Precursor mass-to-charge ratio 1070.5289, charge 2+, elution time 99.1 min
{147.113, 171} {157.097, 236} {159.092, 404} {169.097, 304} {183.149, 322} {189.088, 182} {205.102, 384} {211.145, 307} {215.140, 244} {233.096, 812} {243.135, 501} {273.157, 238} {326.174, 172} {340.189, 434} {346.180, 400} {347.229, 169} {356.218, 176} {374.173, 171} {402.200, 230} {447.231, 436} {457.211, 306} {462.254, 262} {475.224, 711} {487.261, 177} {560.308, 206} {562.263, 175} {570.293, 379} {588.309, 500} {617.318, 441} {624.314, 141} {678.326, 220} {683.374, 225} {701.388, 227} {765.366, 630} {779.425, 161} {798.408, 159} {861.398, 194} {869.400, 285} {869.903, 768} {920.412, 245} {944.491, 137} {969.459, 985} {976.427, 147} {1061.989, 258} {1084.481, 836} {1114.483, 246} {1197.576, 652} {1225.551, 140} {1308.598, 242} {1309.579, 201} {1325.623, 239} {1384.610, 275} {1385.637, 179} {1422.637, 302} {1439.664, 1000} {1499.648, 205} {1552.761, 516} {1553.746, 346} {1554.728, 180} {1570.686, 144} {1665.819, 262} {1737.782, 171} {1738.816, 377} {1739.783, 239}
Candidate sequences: {"TMLELLNQLDGFSTDDTVK": "99%"}
Molecular formula: C92H150N22O34S; Theoretical neutral mass: 2139.0406 Da; Precursor error: +1.3 ppm; Intensity explained: 59%; Backbone bonds with an ion: 14 of 18; Protein match: 26S protease regulatory subunit 6A, putative (PF3D7_1130400, Q8II60); Protein positions: 309-327; Species: Plasmodium falciparum; Measured neutral mass: 2139.043 Da
Peak annotations: 147.113 y1, 347.229 y3, 462.254 y4, 678.326 y6, 765.366 y7, 969.459 y9, 1084.481 y10, 1197.576 y11, 1325.623 y12, 1439.664 y13, 1552.761 y14, 1665.819 y15, 233.096 b2, 346.180 b3, 475.224 b4, 588.309 b5, 701.388 b6, 1308.598 y12-NH3, 1422.637 y13-NH3, 457.211 b4-H2O, 570.293 b5-H2O, 683.374 b6-H2O, 798.408 b7-NH3, 205.102 a2, 447.231 a4, 189.088 internal ST, 215.140 internal LE-CO, 243.135 internal LE, 356.218 internal LEL, 374.173 internal MLE, 487.261 internal MLEL

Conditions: The sample was obtained from Plasmodium falciparum 3D7. Formaldehyde cross-linked ring-stage parasites, nuclear chromatin sonicated, anti-HA immunoprecipitation of dCas9-3HA, on-bead trypsin/LysC digestion, C18 StageTip desalting; nanoLC-MS/MS data-dependent label-free on Q Exactive HF-X. Conditions of this sample: strain: 3D7. Digestion protease: trypsin. How were the spectra acquired? On Q Exactive HF-X, using HCD.